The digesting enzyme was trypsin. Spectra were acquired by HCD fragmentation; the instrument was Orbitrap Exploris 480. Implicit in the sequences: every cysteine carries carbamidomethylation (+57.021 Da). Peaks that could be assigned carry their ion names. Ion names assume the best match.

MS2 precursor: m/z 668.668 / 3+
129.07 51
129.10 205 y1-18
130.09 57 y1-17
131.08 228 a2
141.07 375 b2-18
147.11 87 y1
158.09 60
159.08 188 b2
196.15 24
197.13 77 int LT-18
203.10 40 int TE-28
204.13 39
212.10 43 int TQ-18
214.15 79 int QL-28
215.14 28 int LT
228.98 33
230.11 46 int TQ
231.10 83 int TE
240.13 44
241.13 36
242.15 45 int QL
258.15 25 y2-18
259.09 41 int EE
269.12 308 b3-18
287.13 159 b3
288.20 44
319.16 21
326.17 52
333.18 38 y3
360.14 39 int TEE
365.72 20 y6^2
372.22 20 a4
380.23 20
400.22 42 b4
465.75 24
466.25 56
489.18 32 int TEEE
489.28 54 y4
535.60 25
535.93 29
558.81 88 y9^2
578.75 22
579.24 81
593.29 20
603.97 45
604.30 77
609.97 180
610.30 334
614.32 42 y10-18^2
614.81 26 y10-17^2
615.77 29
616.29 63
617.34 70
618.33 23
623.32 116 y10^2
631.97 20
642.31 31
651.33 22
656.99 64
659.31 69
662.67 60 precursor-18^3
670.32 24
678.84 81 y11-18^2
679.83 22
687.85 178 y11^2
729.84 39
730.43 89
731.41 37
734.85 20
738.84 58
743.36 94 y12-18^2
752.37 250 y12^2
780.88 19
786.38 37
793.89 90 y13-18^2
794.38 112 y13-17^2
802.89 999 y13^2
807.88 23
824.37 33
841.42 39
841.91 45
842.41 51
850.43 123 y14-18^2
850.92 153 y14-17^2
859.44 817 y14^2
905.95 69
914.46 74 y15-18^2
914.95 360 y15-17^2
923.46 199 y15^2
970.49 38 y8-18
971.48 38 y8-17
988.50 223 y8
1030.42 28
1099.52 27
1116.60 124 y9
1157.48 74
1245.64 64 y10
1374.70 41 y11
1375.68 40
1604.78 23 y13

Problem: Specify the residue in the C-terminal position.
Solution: Lysine [K].

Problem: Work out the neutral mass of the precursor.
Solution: Using (m/z − 1.00728) × 3, the mass is 2002.982 Da.

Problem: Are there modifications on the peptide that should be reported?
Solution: The answer is no.

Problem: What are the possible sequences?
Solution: GTQLTEEEKEELQRGEK
Match confidence: confident